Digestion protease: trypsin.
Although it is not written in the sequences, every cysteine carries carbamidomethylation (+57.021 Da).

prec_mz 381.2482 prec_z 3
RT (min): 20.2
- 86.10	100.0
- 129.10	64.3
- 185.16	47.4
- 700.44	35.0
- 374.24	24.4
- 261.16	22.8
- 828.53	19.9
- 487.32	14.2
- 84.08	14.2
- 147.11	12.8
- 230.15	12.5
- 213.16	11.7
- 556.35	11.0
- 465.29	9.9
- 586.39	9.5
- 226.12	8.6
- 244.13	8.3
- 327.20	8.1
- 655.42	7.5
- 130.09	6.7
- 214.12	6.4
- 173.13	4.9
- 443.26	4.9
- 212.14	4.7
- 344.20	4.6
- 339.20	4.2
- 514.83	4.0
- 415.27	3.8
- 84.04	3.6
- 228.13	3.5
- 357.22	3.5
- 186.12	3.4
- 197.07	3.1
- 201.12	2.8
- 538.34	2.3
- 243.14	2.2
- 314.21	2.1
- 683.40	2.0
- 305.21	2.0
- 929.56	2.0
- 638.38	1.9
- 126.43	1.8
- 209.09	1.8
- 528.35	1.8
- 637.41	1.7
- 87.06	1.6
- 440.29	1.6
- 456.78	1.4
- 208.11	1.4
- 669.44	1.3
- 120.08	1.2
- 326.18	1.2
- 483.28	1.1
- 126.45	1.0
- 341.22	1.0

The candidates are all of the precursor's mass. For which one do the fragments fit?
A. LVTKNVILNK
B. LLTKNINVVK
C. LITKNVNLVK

Answer: A
How many b and y ions does each candidate match? 13 for A, 4 for B and 3 for C.

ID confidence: 99%
Marked peaks: 84.08 = immonium K-NH3, 86.10 = immonium L/I, 87.06 = immonium N, 129.10 = y1-H2O, 130.09 = y1-NH3, 147.11 = y1, 173.13 = internal-VT-CO, 185.16 = a2, 186.12 = internal-NV-CO, 201.12 = internal-VT, 212.14 = internal-TK-H2O, 213.16 = b2, 214.12 = internal-NV, 228.13 = internal-LN, 230.15 = internal-TK, 243.14 = y2-H2O, 244.13 = y2-NH3, 261.16 = y2, 314.21 = b3, 326.18 = internal-TKN-H2O, 327.20 = internal-NVI, 341.22 = internal-ILN, 344.20 = internal-TKN, 357.22 = y3-NH3, 374.24 = y3, 440.29 = internal-NVIL, 443.26 = internal-VTKN, 456.78 = y8-NH3²⁺, 465.29 = y8²⁺, 487.32 = y4, 514.83 = y9²⁺, 528.35 = a5, 538.34 = b5-H2O, 556.35 = b5, 586.39 = y5, 637.41 = b6-H2O, 638.38 = b6-NH3, 655.42 = b6, 700.44 = y6, 828.53 = y7